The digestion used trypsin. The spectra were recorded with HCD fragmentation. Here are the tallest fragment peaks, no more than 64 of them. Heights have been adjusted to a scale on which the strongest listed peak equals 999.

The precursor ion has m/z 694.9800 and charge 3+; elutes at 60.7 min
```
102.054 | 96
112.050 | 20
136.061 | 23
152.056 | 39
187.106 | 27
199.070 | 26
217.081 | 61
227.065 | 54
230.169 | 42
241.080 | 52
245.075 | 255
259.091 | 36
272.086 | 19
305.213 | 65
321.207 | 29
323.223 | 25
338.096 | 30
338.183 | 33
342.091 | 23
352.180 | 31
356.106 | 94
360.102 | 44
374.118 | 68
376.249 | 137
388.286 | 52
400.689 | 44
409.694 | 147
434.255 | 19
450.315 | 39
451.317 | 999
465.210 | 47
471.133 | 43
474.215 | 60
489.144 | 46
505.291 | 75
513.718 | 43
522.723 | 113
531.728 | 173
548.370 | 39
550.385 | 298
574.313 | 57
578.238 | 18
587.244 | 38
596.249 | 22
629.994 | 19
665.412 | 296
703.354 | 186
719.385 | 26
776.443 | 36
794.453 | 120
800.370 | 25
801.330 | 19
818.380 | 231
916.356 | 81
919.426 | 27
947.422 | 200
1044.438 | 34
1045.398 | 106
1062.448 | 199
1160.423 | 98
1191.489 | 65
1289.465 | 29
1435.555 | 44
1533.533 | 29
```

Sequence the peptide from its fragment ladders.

At charge 3+, a precursor m/z of 694.9800 gives a neutral mass of 2081.918 Da.

y ions in order from the C-terminus, measured from water plus a proton (19.018):
y1 451.317: +432.299 = K(+304.21)
y2 550.385: +99.068 = V
y3 665.412: +115.027 = D
y4 794.453: +129.041 = E
Delta mass, final y ion to intact peptide (MH+): 1288.47 = a stretch that the mass alone does not identify

The b series goes from the N-terminus, and its starting value is a proton (1.007):
b1 376.249: +375.242 = A with the terminal +304.21
b2 505.291: +129.042 = E
b 801.330: +296.039 = a stretch that the mass alone does not identify
b 916.356: +115.026 = D
b 1045.398: +129.042 = E
b 1160.423: +115.025 = D
b 1289.465: +129.042 = E
b 1533.533: +244.068 = a mass that would fit D + E
From the end of the b ladder to the whole peptide (MH+, less water): 531.38 = a mass that would fit K(+304.21) + V

Sequence with mass gaps: (+304.21)-AE(296.039 Da)DEDEEDVK(+304.21).

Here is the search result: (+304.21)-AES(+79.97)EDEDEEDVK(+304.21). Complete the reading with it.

296.039: S(+79.97)E, 296.041 by calculation
Calculated mass 2081.918 Da; observed 2081.918 Da.

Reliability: 0.99
Explained peaks: y1 = 451.317 | y2 = 550.385 | y3 = 665.412 | y4 = 794.453 | b1 = 376.249 | b2 = 505.291 | b4 = 801.330 | b5 = 916.356 | b6 = 1045.398 | b7 = 1160.423 | b8 = 1289.465 | b10 = 1533.533 | y4-H2O = 776.443 | b3-H3PO4 = 574.313 | b4-H3PO4 = 703.354 | b5-H3PO4 = 818.380 | b6-H3PO4 = 947.422 | b7-H3PO4 = 1062.448 | b8-H3PO4 = 1191.489 | b10-H3PO4 = 1435.555 | ED-CO internal = 217.081 | ED-H2O internal = 227.065 | EE-H2O internal = 241.080 | ED internal = 245.075 | EE internal = 259.091 | DED-H2O internal = 342.091 | EDE-H2O internal = 356.106 | DED internal = 360.102 | EDE internal = 374.118 | EDED internal = 489.144 | imm E = 102.054 | intact tag = 305.213